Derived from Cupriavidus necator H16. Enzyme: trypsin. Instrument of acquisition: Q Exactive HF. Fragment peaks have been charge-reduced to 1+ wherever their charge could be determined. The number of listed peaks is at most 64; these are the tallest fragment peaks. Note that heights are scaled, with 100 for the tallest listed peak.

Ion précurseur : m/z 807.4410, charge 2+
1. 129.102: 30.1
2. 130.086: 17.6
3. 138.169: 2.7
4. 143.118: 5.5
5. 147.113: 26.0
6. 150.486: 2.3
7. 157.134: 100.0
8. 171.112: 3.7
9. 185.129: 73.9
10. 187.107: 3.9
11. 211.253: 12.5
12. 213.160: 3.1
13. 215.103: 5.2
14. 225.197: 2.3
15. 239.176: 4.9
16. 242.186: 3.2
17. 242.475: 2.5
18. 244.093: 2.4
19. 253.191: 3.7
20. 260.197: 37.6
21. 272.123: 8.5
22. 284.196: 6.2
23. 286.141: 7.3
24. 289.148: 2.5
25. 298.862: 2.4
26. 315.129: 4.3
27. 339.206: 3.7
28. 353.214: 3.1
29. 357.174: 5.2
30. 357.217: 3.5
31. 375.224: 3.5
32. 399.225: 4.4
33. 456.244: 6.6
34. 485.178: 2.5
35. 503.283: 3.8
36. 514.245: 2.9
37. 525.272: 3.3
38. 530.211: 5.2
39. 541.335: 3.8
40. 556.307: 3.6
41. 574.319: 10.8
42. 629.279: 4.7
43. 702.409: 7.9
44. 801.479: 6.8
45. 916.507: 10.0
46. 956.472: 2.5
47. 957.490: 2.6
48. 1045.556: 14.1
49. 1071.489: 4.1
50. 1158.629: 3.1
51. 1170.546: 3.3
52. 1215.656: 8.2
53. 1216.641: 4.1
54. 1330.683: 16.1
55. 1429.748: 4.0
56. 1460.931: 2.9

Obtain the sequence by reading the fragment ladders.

Precursor: m/z 807.4410; charge: 2+; neutral mass: 1612.867 Da.

Stepping through the y ions from the C-terminus, beginning from water plus a proton (19.018):
y1 147.113: +128.095 = K
y2 260.197: +113.084 = L/I
y3 375.224: +115.027 = D
y4 503.283: +128.059 = Q
y5 574.319: +71.036 = A
y6 702.409: +128.090 = K
y7 801.479: +99.070 = V
y8 916.507: +115.028 = D
y9 1045.556: +129.049 = E
y10 1158.629: +113.073 = L/I
y11 1215.656: +57.027 = G
y12 1330.683: +115.027 = D
y13 1429.748: +99.065 = V
MH+ minus the last y ion: 184.13 = a gap consistent with A + L/I

Start at 1.007 (a proton) and follow the b series from the N-terminus:
b2 185.129: +184.122 = a gap consistent with A + L/I
b3 284.196: +99.067 = V
b4 399.225: +115.029 = D
b5 456.244: +57.019 = G

So far the sequence reads {184.122}VDGLEDVKAQDLK, with masses in place of the unread parts. Each L may be isoleucine.

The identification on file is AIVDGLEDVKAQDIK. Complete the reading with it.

184.122: AI, 184.121 by calculation
Peptide mass: 1612.867 Da (calculated).

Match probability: 0.99
Peak identities: y1-H2O 129.10; y1-NH3 130.09; int GL-CO 143.12; y1 147.11; a2 157.13; int GL 171.11; b2 185.13; int VD-CO 187.11; int IV 213.16; int VD 215.10; y2-H2O 242.19; int QD 244.09; y2 260.20; int VDG 272.12; b3 284.20; int DGL 286.14; int AQD 315.13; int QDI 357.17; y3-H2O 357.22; y3 375.22; b4 399.23; b5 456.24; y4 503.28; b11 2+ 556.31; y5 574.32; y6 702.41; y7 801.48; y8 916.51; y9 1045.56; y10 1158.63; y11 1215.66; y12 1330.68; y13 1429.75